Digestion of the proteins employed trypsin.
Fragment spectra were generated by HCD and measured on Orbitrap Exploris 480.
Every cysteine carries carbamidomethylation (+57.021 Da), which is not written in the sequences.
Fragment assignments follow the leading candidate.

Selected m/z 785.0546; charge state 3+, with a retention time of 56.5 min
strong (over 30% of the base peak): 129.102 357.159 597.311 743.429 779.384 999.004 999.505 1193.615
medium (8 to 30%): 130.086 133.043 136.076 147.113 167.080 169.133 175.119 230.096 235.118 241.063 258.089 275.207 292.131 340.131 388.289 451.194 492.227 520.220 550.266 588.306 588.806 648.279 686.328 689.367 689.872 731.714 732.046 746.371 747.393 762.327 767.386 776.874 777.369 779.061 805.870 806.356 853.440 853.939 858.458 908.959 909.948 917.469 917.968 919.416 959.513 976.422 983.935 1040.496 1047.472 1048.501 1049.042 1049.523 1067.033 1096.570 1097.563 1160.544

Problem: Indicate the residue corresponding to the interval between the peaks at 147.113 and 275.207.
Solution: Observed 128.094, residue mass 128.095, matched to lysine (K).

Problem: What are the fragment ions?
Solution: 357.159 [b3] | 129.102 [y1-H2O] | 1193.615 [y10] | 999.505 [y17 2+ iso1] | 597.311 [y10 2+] | 743.429 [y6] | 779.384 [precursor-NH3 3+] | 999.004 [y17 2+] | 147.113 [y1] | 136.076 [immonium Y] | 917.968 [y16 2+ iso1] | 959.513 [y8] | 732.046 [y19 3+ iso1] | 1047.472 [b9] | 908.959 [y16-NH3 2+] | 133.043 [a1] | 853.939 [y15 2+ iso1] | 275.207 [y2] | 451.194 [internal PHTD] | 258.089 [b2] | 520.220 [b4] | 976.422 [b8] | 235.118 [internal PH] | 853.440 [y15 2+] | 689.872 [y12 2+ iso1] | 588.806 [y10-NH3 2+] | 779.061 [precursor-H2O 3+] | 917.469 [y16 2+] | 1160.544 [b10] | 230.096 [a2] | 689.367 [y12 2+] | 1096.570 [y9] | 731.714 [y19 3+] | 588.306 [y10-H2O 2+] | 648.279 [b5] | 492.227 [a4] | 130.086 [y1-NH3] | 388.289 [y3] | 805.870 [b14 2+] | 762.327 [b6] | 858.458 [y7] | 292.131 [internal YQ]

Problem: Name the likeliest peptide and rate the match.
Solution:
  CPVYQNVDALPHTDPEEIKK	0.99